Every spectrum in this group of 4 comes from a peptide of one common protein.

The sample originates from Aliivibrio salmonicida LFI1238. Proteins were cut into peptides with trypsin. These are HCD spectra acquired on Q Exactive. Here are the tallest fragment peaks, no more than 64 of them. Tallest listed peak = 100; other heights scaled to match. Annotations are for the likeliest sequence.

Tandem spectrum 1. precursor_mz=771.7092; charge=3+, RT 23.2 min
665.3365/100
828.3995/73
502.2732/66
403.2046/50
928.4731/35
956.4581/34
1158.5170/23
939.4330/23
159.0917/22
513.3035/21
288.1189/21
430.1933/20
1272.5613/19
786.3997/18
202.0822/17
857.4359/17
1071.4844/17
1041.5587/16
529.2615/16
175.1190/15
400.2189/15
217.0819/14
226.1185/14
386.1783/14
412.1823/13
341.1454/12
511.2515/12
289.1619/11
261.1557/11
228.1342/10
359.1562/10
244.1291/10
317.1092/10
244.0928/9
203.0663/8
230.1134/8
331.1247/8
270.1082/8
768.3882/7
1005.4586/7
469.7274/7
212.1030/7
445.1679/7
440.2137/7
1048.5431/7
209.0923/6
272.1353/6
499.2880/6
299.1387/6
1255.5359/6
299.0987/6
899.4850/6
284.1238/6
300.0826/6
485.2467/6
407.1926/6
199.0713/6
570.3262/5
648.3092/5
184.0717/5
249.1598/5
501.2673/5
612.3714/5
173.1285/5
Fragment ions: y1 175.1190; y2 289.1619; y3 403.2046; y4 502.2732; y5 665.3365; y6 828.3995; y7 956.4581; y8 1071.4844; y9 1158.5170; y10 1272.5613; b3 230.1134; b4 359.1562; b5 430.1933; b6 529.2615; b8 786.3997; b9 857.4359; b10 928.4731; b11 1041.5587; y2-NH3 272.1353; y3-NH3 386.1783; y4-NH3 485.2467; y5-NH3 648.3092; y7-NH3 939.4330; y10-NH3 1255.5359; b3-H2O 212.1030; b4-H2O 341.1454; b5-H2O 412.1823; b6-H2O 511.2515; b8-H2O 768.3882; a6 501.2673; internal NS-H2O 184.0717; internal SE-H2O 199.0713; internal NS 202.0822; internal SD 203.0663; internal SE 217.0819; internal IN 228.1342; internal DQ 244.0928; internal ASE-H2O 270.1082; internal ASE 288.1189; internal NSD-H2O 299.0987; internal NSD 317.1092; internal SDQ 331.1247; internal KEAA 400.2189; internal NSDQ 445.1679
Assignment: AASEAVKEAAINSDQYYVNNR, probability 99%

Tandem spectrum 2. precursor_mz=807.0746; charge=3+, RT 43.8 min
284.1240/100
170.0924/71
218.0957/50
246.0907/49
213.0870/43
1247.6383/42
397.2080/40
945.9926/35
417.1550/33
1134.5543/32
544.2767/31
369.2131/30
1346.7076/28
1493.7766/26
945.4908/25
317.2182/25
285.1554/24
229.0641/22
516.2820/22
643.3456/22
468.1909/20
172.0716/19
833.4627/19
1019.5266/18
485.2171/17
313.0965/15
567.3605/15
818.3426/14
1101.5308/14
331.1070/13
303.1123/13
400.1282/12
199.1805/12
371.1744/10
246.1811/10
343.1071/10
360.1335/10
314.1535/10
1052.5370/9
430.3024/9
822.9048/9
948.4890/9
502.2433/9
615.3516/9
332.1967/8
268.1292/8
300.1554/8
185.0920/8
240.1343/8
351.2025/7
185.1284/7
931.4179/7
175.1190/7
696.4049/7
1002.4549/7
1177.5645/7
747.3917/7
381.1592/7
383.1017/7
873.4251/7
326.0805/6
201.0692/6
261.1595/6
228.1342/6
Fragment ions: y2 246.1811; y3 317.2182; y4 430.3024; y5 567.3605; y6 696.4049; y7 833.4627; y8 948.4890; y9 1019.5266; y10 1134.5543; y11 1247.6383; y12 1346.7076; y13 1493.7766; y13++ 747.3917; y17++ 945.4908; b2 246.0907; b3 360.1335; b4 417.1550; b2-NH3 229.0641; b3-NH3 343.1071; b4-NH3 400.1282; a2 218.0957; internal PDA 284.1240; internal NGL 285.1554; internal DAL 300.1554; internal MNG 303.1123; internal ALF 332.1967; internal LPDA 397.2080; internal PDALF 544.2767; internal PDALFV 643.3456; y17++ iso1 945.9926
Assignment: NMNGLPDALFVIDADHEHIAVK, probability 99%

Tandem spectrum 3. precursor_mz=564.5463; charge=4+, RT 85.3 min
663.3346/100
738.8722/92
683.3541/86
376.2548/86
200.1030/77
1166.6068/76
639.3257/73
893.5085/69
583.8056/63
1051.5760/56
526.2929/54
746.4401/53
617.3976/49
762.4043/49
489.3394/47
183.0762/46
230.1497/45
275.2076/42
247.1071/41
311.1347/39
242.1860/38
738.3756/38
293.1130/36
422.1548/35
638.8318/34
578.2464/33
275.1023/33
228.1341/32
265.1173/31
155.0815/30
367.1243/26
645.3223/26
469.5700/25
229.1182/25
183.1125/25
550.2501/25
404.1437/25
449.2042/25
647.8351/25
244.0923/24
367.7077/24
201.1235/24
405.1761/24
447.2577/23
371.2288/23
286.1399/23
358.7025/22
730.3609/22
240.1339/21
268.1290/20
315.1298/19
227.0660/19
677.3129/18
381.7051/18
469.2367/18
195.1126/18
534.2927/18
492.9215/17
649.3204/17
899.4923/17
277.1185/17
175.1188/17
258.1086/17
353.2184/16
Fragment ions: y2 275.2076; y3 376.2548; y4 489.3394; y5 617.3976; y6 746.4401; y7 893.5085; y7++ 447.2577; y9 1051.5760; y9++ 526.2929; y10 1166.6068; y10++ 583.8056; y11++ 647.8351; y12++ 683.3541; b2 242.1860; b3 371.2288; b4 534.2927; b5 663.3346; b6 762.4043; b6++ 381.7051; y11-H2O++ 638.8318; y11-NH3++ 639.3257; y13-H2O++ 738.3756; y13-NH3++ 738.8722; b3-H2O 353.2184; b5-H2O 645.3223; internal QA 200.1030; internal EV-CO 201.1235; internal VQ 228.1341; internal EV 229.1182; internal TK 230.1497; internal QD 244.0923; internal EQ 258.1086; internal EY-CO 265.1173; internal EY-H2O 275.1023; internal FE 277.1185; internal EY 293.1130; internal AQD 315.1298; internal EYE-H2O 404.1437; internal FEQ 405.1761; internal EYE 422.1548; internal KEYE 550.2501
Assignment: LKEYEVQAQDGTFEQITKK, probability 99%

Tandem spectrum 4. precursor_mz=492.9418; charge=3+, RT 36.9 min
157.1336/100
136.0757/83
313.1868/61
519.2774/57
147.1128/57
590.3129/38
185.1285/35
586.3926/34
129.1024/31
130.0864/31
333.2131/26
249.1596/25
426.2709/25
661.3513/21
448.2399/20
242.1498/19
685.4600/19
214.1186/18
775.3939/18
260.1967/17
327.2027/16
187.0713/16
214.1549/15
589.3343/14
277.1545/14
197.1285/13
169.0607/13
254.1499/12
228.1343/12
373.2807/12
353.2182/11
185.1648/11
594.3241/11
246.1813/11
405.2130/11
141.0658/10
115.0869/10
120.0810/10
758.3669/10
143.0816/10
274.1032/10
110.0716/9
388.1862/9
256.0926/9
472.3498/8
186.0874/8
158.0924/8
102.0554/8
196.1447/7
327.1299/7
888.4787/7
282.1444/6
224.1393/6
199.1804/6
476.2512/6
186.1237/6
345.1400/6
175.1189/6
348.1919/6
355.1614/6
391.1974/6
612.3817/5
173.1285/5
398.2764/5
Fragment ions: y1 147.1128; y2 246.1813; y3 333.2131; y4 448.2399; y5 519.2774; y6 590.3129; y7 661.3513; y8 775.3939; y9 888.4787; b2 185.1285; b3 313.1868; b4 426.2709; b5 589.3343; y1-H2O 129.1024; y1-NH3 130.0864; y8-NH3 758.3669; a2 157.1336; a4 398.2764; internal AA-CO 115.0869; internal AA 143.0816; internal NA-CO 158.0924; internal NA 186.0874; internal AD 187.0713; internal AAA 214.1186; internal IQ-CO 214.1549; internal LN 228.1343; internal IQ 242.1498; internal LY-CO 249.1596; internal ADS-H2O 256.0926; internal ADS 274.1032; internal LY 277.1545; internal AADS 345.1400; internal YLN 391.1974; internal QLY 405.2130; Imm-Y 136.0757
Assignment: AIQLYLNAAADSVK, probability 99%

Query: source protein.
Small ribosomal subunit protein uS2 (rpsB, B6EK57).

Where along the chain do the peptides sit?
AASEAVKEAAINSDQYYVNNR (75-95), LKEYEVQAQDGTFEQITKK (114-132), NMNGLPDALFVIDADHEHIAVK (153-174), AIQLYLNAAADSVK (209-222).

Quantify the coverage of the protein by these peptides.
Residues covered: 76; residues in the protein: 243; coverage: 31%.